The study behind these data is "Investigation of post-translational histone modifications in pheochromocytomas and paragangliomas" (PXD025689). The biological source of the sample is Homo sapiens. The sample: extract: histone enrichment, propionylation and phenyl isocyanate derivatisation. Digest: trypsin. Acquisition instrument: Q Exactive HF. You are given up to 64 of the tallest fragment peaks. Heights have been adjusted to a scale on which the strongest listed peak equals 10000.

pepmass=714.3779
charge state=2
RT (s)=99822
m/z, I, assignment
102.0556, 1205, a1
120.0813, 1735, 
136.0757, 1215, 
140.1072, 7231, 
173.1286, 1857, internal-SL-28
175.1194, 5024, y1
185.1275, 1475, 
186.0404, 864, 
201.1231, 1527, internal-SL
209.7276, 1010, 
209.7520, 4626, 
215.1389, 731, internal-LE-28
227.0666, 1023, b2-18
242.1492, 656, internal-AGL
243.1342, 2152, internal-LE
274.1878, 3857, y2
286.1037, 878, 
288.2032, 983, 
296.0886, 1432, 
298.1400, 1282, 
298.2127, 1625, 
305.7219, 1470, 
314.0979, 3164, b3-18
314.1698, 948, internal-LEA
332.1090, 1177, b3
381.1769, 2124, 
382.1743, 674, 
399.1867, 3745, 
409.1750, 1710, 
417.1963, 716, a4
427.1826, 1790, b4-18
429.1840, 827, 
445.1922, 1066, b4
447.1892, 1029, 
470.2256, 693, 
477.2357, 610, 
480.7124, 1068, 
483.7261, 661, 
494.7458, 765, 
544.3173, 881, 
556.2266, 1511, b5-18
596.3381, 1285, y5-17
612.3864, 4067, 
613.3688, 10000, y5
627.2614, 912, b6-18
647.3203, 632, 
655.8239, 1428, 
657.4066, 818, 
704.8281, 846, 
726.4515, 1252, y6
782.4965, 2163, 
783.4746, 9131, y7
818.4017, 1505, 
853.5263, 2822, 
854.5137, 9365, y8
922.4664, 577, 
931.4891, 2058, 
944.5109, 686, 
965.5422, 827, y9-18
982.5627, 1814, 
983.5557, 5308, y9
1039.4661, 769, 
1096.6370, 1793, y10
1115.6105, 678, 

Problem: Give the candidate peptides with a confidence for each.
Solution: EDSLEAGLPLQ(deam)VR (prob. 0.95)

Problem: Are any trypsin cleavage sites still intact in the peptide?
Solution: It has none.

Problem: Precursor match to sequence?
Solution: Error +7.6 ppm vs. calculated m/z 714.3725.

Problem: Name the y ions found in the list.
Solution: y1, y2, y5, y6, y7, y8, y9 and y10.

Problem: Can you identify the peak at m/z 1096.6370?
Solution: mz=1096.6370; ion=y10; description=the last 10 residues (LEAGLPLQVR), charge 1+